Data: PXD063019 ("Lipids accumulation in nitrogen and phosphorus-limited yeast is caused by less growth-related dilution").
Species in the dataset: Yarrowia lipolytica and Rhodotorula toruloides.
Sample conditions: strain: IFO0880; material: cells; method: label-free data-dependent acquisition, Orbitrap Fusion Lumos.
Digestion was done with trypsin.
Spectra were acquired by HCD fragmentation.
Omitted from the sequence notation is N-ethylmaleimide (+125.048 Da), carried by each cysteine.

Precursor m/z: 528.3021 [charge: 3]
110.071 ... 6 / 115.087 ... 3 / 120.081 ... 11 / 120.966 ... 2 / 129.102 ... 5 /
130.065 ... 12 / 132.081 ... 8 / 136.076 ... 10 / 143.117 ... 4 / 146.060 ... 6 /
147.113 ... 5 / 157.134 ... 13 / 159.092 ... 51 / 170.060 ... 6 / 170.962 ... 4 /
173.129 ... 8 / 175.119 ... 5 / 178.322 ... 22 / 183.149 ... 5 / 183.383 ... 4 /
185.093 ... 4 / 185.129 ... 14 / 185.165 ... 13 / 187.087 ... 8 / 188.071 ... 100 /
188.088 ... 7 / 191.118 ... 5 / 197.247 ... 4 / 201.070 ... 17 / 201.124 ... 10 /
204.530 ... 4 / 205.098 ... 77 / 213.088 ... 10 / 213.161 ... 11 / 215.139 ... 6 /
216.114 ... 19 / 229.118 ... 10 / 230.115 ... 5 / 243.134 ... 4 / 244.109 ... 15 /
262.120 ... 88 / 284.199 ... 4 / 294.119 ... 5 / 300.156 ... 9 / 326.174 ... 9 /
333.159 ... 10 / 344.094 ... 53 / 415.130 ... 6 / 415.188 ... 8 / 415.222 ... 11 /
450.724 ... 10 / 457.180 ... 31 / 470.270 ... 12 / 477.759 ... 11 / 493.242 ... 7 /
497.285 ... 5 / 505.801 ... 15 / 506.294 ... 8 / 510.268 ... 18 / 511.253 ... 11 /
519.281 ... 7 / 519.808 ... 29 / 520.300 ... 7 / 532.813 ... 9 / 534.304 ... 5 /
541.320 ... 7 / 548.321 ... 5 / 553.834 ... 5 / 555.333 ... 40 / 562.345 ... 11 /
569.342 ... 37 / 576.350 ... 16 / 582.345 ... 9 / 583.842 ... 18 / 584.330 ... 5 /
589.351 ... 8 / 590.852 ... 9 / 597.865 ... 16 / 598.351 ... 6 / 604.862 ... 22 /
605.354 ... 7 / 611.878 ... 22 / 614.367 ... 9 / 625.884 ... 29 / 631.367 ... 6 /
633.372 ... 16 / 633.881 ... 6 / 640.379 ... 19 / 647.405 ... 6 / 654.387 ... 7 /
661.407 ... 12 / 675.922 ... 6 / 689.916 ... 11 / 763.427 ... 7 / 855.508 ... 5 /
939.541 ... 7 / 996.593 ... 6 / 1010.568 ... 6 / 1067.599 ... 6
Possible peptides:
1. IRDTKPDLVVLAGW - very high
Molecular formula: C73H119N19O20
Theoretical neutral mass: 1581.8879 Da
Error: -2.1 ppm
Explained intensity: 31%
Specificity: one end was not made by the enzyme
Residues whose order the peaks leave open: I1-K5, P6-L8
Assigned peaks: y1+ (205.098), y2+ (262.120), y3+ (333.159), b5+ (614.367), b8+ (939.541), b8++ (470.270), b9++ (519.808), b10++ (569.342), b11++ (625.884), b12++ (661.407), b13++ (689.916), y1-H2O+ (187.087), y2-H2O+ (244.109), y11-H2O++ (590.852), int. VLA (284.199), int. PDL (326.174), immonium W (159.092)